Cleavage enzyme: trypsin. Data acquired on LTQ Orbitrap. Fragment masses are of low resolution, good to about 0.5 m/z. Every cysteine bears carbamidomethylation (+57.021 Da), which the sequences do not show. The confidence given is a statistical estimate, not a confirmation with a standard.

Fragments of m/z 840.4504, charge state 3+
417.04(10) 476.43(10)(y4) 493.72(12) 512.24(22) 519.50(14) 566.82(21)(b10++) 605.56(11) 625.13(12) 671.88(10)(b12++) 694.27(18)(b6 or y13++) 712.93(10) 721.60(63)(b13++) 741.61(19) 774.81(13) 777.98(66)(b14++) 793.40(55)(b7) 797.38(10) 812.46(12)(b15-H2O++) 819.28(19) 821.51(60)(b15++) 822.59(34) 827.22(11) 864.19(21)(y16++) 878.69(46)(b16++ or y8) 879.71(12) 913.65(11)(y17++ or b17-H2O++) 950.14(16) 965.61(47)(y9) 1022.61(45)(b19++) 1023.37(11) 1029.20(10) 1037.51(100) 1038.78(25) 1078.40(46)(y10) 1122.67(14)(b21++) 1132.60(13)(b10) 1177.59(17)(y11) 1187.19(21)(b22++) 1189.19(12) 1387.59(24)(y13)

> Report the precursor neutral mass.
The value is 2518.329 Da, the product of (m/z − 1.00728) and 3.

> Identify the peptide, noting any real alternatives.
- GHRIETVPELPLVISDSAESIEK, 99%